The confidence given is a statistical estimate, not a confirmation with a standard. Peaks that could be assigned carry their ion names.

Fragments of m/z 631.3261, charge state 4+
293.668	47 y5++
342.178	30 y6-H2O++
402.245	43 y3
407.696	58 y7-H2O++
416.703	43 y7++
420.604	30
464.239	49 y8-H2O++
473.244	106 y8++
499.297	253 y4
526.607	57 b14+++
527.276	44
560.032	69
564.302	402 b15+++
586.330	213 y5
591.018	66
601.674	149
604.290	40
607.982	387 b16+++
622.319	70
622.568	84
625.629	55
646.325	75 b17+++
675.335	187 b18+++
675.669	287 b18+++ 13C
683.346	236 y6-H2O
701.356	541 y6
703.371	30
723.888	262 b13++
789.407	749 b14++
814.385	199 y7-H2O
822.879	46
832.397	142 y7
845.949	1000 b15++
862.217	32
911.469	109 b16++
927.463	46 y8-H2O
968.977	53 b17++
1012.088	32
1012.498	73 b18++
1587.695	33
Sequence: GEVRPDITHQSLLMLMDSPLNR
Chance of being right: 0.90
Other possibilities: none
PTMs: none
Molecular formula: C107H180N32O34S2
Theoretical neutral mass: 2521.2781 Da
Error: -1.1 ppm
Intensity explained: 88%
From protein: Ribosomal RNA small subunit methyltransferase NEP1 (Emg1, O35130)
Residues: 81-102
Termini: one end was not made by the enzyme
Residues whose order the peaks leave open: G1-L13, L20-R22

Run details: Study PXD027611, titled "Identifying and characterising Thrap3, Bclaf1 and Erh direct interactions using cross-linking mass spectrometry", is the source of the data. The analysed material came from Mus musculus. The peptides result from digestion with trypsin. Note that the data were acquired on Orbitrap Fusion Lumos with CID fragmentation.